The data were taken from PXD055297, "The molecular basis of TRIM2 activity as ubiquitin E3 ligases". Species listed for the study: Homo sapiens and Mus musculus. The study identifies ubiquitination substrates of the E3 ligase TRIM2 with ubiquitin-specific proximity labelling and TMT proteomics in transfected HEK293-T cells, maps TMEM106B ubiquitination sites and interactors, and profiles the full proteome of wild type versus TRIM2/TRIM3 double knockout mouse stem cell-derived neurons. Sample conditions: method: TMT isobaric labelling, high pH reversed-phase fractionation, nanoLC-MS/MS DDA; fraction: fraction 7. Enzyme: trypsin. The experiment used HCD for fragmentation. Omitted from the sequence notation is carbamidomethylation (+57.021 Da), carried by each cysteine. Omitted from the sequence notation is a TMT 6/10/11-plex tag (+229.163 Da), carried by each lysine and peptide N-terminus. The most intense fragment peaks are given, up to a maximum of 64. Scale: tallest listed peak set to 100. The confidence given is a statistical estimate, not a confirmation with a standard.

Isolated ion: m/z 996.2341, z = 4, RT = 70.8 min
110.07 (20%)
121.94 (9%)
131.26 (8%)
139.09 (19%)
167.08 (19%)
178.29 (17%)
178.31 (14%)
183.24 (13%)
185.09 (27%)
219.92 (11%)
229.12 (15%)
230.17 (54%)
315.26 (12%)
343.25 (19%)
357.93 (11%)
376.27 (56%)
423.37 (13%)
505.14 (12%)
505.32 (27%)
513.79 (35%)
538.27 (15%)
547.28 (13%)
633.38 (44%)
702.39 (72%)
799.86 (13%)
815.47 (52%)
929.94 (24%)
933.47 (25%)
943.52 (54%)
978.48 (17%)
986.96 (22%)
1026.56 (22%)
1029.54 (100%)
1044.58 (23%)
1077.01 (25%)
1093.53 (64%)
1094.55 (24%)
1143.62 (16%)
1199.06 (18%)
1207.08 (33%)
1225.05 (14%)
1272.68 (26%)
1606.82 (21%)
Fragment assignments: 376.27 is y1, 505.32 is y2, 633.38 is y3, 1093.53 is y7, 547.28 is y7++, 343.25 is b1, 702.39 is b4, 815.47 is b5, 943.52 is b6, 1044.58 is b7, 1143.62 is b8, 1272.68 is b9, 1606.82 is b12, 929.94 is b14++, 986.96 is b15++, 1207.08 is b19++, 978.48 is y6-H2O, 1029.54 is y7-CH4SO, 538.27 is y7-H2O++, 1026.56 is b7-H2O, 1077.01 is b17-H2O++, 315.26 is a1, 167.08 is internal PS-H2O, 185.09 is internal PS, 229.12 is internal VE, 110.07 is immonium H, 230.17 is cleaved tag
Proposed peptides:
  LTEELQTVENGYHDNPTLEVM(ox)ETPSEM(ox)QEK [0.99]
Modifications: oxidation on M21 and oxidation on M27; Calculated monoisotopic mass: 3980.8913 Da; Error: +4.0 ppm; Bond coverage: 15 of 29; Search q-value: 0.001; Organism: Mus musculus; Observed mass: 3980.907 Da; Residues the ladder does not order: T2-E4, N10-Y12, H13-D14, P16-E19, V20-T23, P24-M27